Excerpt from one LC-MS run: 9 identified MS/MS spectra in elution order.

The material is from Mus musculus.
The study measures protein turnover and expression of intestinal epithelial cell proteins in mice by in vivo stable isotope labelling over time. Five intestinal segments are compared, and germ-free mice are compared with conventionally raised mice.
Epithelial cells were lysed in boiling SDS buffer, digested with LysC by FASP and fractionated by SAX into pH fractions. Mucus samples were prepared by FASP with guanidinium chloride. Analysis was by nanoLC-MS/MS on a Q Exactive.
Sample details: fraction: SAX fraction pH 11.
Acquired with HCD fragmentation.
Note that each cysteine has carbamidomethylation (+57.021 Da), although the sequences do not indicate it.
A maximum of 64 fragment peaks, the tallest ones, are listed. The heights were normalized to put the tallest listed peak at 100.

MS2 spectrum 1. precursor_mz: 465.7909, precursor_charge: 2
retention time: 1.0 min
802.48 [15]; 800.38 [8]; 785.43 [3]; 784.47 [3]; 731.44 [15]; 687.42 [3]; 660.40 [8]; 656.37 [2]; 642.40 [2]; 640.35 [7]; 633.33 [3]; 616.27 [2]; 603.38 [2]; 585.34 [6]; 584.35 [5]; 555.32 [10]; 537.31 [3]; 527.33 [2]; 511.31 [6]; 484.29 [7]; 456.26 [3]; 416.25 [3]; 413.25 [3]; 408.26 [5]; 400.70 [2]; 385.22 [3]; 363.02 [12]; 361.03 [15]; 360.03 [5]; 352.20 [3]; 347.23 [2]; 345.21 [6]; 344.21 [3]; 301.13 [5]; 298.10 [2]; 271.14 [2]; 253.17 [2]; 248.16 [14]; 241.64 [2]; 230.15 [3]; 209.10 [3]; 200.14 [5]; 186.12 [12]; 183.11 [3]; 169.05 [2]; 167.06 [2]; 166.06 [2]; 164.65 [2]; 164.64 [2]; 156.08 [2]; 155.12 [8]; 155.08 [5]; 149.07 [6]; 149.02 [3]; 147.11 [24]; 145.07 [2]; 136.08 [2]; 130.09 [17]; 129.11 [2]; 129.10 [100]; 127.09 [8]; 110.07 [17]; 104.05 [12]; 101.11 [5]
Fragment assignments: y1+ (147.11); y2+ (248.16); y3+ (347.23); y6+ (603.38); y7+ (660.40); y8+ (731.44); y9+ (802.48); b2+ (200.14); b6+ (456.26); b7+ (584.35); b9+ (784.47); y1-H2O+ (129.10); y1-NH3+ (130.09); y2-H2O+ (230.15); b2-NH3+ (183.11); b3-H2O+ (253.17); a1+ (101.11); internal AAGA (271.14)
Best hit: KAAGAGKVTK
Probability: 0.99
Other possibilities: none found
Bond coverage: 8 of 9

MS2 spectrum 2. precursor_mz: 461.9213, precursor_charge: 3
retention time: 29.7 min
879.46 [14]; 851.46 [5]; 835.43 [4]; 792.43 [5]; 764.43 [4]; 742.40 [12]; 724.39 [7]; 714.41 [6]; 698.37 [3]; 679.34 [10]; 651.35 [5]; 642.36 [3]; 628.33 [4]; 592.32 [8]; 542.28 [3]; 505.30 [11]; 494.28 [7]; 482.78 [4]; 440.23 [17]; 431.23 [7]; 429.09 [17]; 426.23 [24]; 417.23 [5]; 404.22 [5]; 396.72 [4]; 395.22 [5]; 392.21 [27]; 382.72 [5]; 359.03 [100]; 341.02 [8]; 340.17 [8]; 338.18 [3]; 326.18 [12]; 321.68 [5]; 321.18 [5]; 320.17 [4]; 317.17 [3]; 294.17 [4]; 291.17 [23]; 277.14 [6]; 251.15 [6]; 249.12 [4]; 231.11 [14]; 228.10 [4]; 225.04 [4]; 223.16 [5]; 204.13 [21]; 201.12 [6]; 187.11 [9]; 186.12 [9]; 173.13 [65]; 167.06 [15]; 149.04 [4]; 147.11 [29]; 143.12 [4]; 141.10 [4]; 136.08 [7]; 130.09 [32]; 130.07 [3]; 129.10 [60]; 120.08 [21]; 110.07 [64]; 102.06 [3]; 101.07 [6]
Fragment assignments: y1+ (147.11); y2+ (204.13); y3+ (291.17); y4+ (392.21); y5+ (505.30); y6+ (642.36); y6++ (321.68); y10++ (592.32); y10+++ (395.22); b2+ (201.12); b3+ (338.18); b4+ (494.28); b5++ (321.18); b6+ (742.40); b7+ (879.46); b7++ (440.23); y1-H2O+ (129.10); y1-NH3+ (130.09); y2-H2O+ (186.12); y2-NH3+ (187.11); b3-H2O+ (320.17); b6-H2O+ (724.39); b7-H2O++ (431.23); a2+ (173.13); a6+ (714.41); a7+ (851.46); internal LH-CO (223.16); internal FT-H2O (231.11); internal FT (249.12); internal LH (251.15); internal HR (294.17); internal HRFT (542.28); imm(H) (110.07); imm(F) (120.08)
Best hit: SLHRFTHITSGK
Probability: 0.99
Other possibilities: none found
Bond coverage: 10 of 11

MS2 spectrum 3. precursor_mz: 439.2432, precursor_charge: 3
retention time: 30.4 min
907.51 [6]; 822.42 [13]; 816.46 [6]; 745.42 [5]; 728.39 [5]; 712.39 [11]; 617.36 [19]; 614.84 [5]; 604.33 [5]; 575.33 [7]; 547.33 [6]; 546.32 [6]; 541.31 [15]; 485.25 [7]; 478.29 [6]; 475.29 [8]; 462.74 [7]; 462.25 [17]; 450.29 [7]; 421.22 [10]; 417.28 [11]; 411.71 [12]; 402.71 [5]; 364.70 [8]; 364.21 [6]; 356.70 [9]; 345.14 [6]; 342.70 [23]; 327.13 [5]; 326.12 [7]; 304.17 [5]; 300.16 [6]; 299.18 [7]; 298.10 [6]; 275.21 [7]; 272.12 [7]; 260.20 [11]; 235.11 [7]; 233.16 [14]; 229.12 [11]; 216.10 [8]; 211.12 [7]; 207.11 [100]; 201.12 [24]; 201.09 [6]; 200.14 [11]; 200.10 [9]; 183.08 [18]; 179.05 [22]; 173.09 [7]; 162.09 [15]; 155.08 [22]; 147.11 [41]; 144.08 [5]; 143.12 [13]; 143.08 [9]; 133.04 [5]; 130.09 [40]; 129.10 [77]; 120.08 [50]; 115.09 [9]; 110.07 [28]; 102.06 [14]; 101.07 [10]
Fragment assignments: y1+ (147.11); y2+ (260.20); y4+ (475.29); y5+ (604.33); y9++ (541.31); y10++ (614.84); b2+ (235.11); b4+ (462.25); b5+ (575.33); b6+ (712.39); b6++ (356.70); b7++ (421.22); y1-H2O+ (129.10); y1-NH3+ (130.09); b8-H2O++ (462.74); a2+ (207.11); a5+ (547.33); internal TN (216.10); internal ETN-H2O (327.13); internal ETN (345.14); internal ARIH (478.29); imm(E) (102.06); imm(H) (110.07); imm(F) (120.08)
Best hit: SFARIHETNLK
Probability: 0.99
Other possibilities: none found
Bond coverage: 8 of 10

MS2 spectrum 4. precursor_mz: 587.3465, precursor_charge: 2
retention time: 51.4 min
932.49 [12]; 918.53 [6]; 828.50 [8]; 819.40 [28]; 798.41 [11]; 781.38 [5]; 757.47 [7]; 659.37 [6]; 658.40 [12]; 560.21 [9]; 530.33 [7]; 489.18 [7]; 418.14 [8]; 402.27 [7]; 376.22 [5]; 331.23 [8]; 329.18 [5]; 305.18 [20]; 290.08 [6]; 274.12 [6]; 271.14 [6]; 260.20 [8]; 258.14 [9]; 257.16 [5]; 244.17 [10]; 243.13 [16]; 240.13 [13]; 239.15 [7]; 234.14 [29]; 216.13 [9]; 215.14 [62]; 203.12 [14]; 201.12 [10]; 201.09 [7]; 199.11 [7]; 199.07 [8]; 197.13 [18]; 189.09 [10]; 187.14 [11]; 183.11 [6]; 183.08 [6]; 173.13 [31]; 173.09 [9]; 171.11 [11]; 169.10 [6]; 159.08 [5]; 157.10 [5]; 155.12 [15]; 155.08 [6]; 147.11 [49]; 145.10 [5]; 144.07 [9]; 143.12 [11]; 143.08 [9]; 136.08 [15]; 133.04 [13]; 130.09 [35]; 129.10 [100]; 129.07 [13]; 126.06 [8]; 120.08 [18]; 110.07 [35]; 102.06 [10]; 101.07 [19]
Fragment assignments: y1+ (147.11); y2+ (234.14); y3+ (305.18); b2+ (257.16); y1-H2O+ (129.10); y1-NH3+ (130.09); y2-H2O+ (216.13); b2-H2O+ (239.15); b2-NH3+ (240.13); imm(Q) (101.07); imm(E) (102.06)
Best hit: KQSLLEAVASK
Probability: 0.90
Other possibilities: none found
Bond coverage: 4 of 10

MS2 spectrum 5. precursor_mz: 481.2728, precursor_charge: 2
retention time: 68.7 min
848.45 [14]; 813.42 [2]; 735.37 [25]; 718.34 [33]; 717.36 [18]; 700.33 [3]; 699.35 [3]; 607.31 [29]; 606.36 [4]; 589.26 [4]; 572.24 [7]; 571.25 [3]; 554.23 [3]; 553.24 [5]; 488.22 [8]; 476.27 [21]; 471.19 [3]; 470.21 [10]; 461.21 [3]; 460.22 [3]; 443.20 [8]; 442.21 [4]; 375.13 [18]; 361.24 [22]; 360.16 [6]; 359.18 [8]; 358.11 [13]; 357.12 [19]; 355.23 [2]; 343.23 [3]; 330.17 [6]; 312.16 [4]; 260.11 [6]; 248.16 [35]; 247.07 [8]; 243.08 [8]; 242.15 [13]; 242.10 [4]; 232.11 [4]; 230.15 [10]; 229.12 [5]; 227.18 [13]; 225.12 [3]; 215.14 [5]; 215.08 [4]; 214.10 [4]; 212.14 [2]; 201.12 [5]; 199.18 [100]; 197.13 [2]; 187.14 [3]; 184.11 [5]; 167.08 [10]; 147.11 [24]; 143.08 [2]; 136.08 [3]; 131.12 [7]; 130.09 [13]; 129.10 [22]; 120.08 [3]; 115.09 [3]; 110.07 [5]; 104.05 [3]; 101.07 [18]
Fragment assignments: y1+ (147.11); y2+ (248.16); y3+ (361.24); y4+ (476.27); y5+ (607.31); y6+ (735.37); y7+ (848.45); b2+ (227.18); b3+ (355.23); y1-H2O+ (129.10); y1-NH3+ (130.09); y2-H2O+ (230.15); y3-H2O+ (343.23); y6-H2O+ (717.36); y6-NH3+ (718.34); y6-H2O++ (359.18); a2+ (199.18); internal LT-CO (187.14); internal LT-H2O (197.13); internal DL-CO (201.12); internal LT (215.14); internal DL (229.12); internal QM-CO (232.11); internal LQ (242.15); internal MD (247.07); internal QM (260.11); internal DLT-H2O (312.16); internal DLT (330.17); internal MDL (360.16); internal QMD (375.13); internal MDLT (461.21); internal LQMD (488.22); imm(Q) (101.07); imm(M) (104.05)
Best hit: LLQMDLTK
Probability: 0.99
Other possibilities: none found
Bond coverage: 7 of 7

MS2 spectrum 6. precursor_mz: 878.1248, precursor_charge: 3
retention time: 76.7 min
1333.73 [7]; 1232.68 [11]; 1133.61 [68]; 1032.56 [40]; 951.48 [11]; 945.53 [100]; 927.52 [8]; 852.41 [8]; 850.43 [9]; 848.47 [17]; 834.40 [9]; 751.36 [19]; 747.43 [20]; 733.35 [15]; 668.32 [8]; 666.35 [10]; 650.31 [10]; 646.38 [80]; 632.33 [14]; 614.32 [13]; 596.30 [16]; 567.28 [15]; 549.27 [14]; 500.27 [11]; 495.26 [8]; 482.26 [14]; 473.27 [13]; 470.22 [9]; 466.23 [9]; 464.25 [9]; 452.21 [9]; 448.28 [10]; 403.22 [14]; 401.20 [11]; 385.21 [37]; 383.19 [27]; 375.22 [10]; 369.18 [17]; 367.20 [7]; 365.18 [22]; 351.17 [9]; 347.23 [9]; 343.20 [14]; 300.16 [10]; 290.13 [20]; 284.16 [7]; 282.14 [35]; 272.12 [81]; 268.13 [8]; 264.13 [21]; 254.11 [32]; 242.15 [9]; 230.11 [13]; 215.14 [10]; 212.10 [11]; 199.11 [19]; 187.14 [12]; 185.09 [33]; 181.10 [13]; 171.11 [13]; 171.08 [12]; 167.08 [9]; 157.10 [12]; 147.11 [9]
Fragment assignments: y1+ (147.11); y3+ (347.23); y4+ (448.28); y6+ (646.38); y7+ (747.43); y8+ (848.47); y9+ (945.53); y9++ (473.27); y10+ (1032.56); y11+ (1133.61); y12+ (1232.68); y13+ (1333.73); b3+ (290.13); b4+ (403.22); b6+ (632.33); y9-H2O+ (927.52); b2-H2O+ (171.08); b3-H2O+ (272.12); b4-H2O+ (385.21); b6-H2O+ (614.32); a4+ (375.22); internal PS-CO (157.10); internal PS-H2O (167.08); internal TP-CO (171.11); internal TP-H2O (181.10); internal PS (185.09); internal TI-CO (187.14); internal TP (199.11); internal QT-H2O (212.10); internal TI (215.14); internal QT (230.11); internal IQ (242.15); internal PSP-H2O (264.13); internal PSP (282.14); internal PTT (300.16); internal TIQ (343.20); internal PSPS (369.18); internal TPSP (383.19); internal PTTT (401.20); internal PSPSP (466.23); internal PTTTV (500.27); internal PSPSPT (567.28)
Best hit: STTIQTPSPSPTTTVTSPTTPTTTVK
Probability: 0.99
Other possibilities: none found
Bond coverage: 14 of 25

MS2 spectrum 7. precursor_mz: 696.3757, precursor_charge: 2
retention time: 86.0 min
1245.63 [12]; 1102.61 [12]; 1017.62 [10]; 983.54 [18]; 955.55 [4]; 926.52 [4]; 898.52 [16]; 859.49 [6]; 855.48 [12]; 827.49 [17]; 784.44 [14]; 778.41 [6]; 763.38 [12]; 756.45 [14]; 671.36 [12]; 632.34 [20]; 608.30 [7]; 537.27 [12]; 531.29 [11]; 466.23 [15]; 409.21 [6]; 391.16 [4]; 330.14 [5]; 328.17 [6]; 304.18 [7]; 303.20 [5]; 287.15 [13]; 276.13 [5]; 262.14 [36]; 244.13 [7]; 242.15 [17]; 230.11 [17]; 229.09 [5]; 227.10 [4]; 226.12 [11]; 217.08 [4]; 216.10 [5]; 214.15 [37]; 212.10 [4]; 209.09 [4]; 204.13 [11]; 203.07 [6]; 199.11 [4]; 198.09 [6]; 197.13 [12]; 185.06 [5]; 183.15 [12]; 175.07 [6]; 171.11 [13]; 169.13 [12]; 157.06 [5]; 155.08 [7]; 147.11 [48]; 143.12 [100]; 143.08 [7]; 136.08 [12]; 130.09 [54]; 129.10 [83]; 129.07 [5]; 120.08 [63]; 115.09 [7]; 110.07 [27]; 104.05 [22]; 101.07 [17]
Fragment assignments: y1+ (147.11); y2+ (262.14); y3+ (409.21); y4+ (466.23); y5+ (537.27); y6+ (608.30); y8+ (778.41); b2+ (304.18); b6+ (671.36); b7+ (784.44); b8+ (855.48); b9+ (926.52); b10+ (983.54); b12+ (1245.63); y1-H2O+ (129.10); y1-NH3+ (130.09); y2-H2O+ (244.13); b2-NH3+ (287.15); a7+ (756.45); a8+ (827.49); a9+ (898.52); a10+ (955.55); internal GIA (242.15); internal AGF (276.13); internal AGFD (391.16); imm(F) (120.08)
Best hit: FRNPVGIAAGFDK
Probability: 0.99
Other possibilities: none found
Bond coverage: 9 of 12

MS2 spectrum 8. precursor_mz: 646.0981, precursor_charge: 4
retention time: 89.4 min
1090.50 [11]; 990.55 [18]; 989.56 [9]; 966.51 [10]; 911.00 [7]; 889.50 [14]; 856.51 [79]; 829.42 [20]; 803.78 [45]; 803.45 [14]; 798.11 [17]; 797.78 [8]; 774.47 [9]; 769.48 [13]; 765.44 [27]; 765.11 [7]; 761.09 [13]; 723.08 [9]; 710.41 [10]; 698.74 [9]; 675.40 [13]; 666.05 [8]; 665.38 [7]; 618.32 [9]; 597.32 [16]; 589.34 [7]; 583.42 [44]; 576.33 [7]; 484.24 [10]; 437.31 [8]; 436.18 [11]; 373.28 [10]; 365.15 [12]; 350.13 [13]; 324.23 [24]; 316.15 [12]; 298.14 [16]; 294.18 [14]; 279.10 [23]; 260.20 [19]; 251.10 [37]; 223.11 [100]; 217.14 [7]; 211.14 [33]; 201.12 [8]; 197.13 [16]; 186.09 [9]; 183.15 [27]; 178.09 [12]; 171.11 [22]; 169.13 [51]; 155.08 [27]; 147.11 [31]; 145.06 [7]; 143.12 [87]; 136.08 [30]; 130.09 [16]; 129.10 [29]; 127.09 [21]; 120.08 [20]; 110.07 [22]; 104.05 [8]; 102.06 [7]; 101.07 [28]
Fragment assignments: y1+ (147.11); y2+ (260.20); y3+ (373.28); y5+ (583.42); y7+ (769.48); y8+ (856.51); b2+ (251.10); b3+ (365.15); b4+ (436.18); b9+ (1090.50); y1-H2O+ (129.10); y1-NH3+ (130.09); a2+ (223.11); internal PLL (324.23); internal PLLL (437.31); imm(Q) (101.07); imm(E) (102.06); imm(Y) (136.08)
Best hit: SYNAQNQQRPLTQPVSGEPLLLK
Probability: 0.90
Other possibilities: none found
Bond coverage: 10 of 22

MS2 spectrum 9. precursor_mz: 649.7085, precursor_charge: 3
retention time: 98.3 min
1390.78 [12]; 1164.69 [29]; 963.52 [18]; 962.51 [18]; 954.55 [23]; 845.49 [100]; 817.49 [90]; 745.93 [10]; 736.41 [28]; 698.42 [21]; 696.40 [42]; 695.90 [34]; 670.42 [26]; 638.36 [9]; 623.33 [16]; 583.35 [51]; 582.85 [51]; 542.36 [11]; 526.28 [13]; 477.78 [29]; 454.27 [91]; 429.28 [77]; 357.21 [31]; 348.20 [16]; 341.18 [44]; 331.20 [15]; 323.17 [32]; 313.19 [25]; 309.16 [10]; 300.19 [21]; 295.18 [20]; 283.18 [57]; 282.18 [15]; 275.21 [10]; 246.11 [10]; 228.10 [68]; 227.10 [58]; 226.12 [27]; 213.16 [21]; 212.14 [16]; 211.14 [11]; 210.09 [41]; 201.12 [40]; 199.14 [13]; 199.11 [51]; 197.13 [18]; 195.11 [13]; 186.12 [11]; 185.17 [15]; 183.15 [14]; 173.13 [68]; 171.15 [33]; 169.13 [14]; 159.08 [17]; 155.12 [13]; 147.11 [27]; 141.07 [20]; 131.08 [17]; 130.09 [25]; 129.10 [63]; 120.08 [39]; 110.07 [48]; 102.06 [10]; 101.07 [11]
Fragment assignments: y1+ (147.11); y2+ (275.21); y4+ (429.28); y5+ (542.36); y6+ (670.42); y7+ (817.49); y8+ (954.55); y8++ (477.78); y10+ (1164.69); y10++ (582.85); y12+ (1390.78); y12++ (695.90); b2+ (159.08); b3+ (246.11); y1-H2O+ (129.10); y1-NH3+ (130.09); y11-H2O++ (638.36); b2-H2O+ (141.07); b3-H2O+ (228.10); b4-H2O+ (341.18); a2+ (131.08); internal SIV-H2O (282.18); internal PGK (283.18); internal SIV (300.19); internal PLH (348.20); internal LHFQ (526.28); internal PLHFQ (623.33); internal PLHFQL (736.41); imm(Q) (101.07); imm(E) (102.06); imm(H) (110.07); imm(F) (120.08); y10++ M+1 (583.35); y12++ M+1 (696.40)
Best hit: GTSIVVPEPLHFQLPGKK
Probability: 0.99
Other possibilities: none found
Bond coverage: 11 of 17
Likely also present: ILRDSIFPPQI (2+), giving y3+ (357.21); y4+ (454.27); b6+ (698.42); b7+ (845.49)